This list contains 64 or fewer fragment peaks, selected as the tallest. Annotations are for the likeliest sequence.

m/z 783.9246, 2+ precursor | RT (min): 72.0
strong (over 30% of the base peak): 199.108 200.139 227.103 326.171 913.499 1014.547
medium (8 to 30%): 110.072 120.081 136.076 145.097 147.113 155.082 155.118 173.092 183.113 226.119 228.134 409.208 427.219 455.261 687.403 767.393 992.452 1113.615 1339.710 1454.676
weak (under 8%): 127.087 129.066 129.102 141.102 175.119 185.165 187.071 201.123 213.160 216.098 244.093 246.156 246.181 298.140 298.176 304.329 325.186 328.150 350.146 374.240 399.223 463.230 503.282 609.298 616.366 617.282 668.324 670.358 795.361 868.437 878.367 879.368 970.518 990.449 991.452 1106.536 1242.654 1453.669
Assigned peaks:
m/z 147.113: y1
m/z 246.181: y2
m/z 374.240: y3
m/z 503.282: y4
m/z 616.366: y5
m/z 687.403: y6
m/z 913.499: y8
m/z 1014.547: y9
m/z 1113.615: y10
m/z 1242.654: y11
m/z 1339.710: y12
m/z 670.358: y12++
m/z 228.134: b2
m/z 325.186: b3
m/z 129.102: y1-H2O
m/z 200.139: a2
m/z 298.140: internal PEA
m/z 298.176: internal VTP
m/z 326.171: internal PEV
m/z 328.150: internal TPE
m/z 427.219: internal PEVT
m/z 668.324: internal PEALEQ
Candidate: NLPEVTPEALEQVK
Conf.: very strong, 99%
Formula: C69H115N17O24 | Calculated mass: 1565.8301 Da | Error: +2.9 ppm | Cleavages seen: 11 of 13 | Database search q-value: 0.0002 | Observed mass: 1565.835 Da | Stretches of unproven order: N1-L2, P7-E8

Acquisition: The protease here was trypsin. Mass spectrometer used: Q Exactive.